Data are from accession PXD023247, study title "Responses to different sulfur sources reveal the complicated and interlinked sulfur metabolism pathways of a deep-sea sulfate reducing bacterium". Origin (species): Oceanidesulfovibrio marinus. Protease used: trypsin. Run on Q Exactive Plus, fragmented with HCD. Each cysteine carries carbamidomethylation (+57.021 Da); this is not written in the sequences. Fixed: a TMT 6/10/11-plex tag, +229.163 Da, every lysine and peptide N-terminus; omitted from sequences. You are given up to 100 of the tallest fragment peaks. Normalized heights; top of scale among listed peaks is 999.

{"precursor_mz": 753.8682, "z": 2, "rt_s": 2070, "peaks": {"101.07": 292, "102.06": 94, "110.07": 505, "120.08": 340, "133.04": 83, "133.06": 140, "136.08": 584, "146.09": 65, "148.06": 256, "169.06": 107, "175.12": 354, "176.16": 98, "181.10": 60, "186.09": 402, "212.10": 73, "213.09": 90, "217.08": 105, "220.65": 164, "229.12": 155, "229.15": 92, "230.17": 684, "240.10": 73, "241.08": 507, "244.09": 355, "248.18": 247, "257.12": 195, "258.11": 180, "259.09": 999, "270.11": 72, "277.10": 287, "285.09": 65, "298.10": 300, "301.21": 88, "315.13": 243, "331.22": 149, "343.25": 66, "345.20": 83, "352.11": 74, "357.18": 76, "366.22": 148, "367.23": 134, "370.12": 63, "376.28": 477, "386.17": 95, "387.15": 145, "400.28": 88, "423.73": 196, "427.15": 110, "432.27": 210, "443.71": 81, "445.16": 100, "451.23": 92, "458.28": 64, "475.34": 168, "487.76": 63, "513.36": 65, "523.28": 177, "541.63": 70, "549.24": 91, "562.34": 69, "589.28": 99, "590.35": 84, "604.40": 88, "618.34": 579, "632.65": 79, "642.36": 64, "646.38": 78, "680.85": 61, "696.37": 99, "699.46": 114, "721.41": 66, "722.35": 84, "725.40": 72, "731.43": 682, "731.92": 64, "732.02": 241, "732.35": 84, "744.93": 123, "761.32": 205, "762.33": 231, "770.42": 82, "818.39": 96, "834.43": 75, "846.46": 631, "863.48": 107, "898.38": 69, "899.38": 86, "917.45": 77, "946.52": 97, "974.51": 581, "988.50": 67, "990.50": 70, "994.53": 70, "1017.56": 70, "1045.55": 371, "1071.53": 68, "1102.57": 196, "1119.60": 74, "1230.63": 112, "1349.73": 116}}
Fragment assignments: y1 at 148.06, y2 at 277.10, b1 at 331.22, b2 at 432.27, b3 at 618.34, b4 at 731.43, b5 at 846.46, b6 at 974.51, b7 at 1045.55, b8 at 1102.57, b9 at 1230.63, y2-H2O at 259.09, y3-H2O at 387.15, y4-NH3 at 445.16, a3 at 590.35, a6 at 946.52, a7 at 1017.56, internal-QAG at 257.12, internal-DQA at 315.13, internal-LDQ at 357.18, internal-AGQE at 386.17, imm. Q at 101.07, imm. E at 102.06, whole tag at 230.17
Matches:
* TTWLDQAGQEE, high
PTMs: only the fixed ones
Formula: C62[13C]4H100N15[15N]O24
Theoretical neutral mass: 1505.7201 Da
Mass error: +1.2 ppm
Share of listed intensity explained: 41%
Bond coverage: 10 of 10
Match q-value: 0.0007
Neutral mass: 1505.722 Da
Peptide ends: one end was not made by the enzyme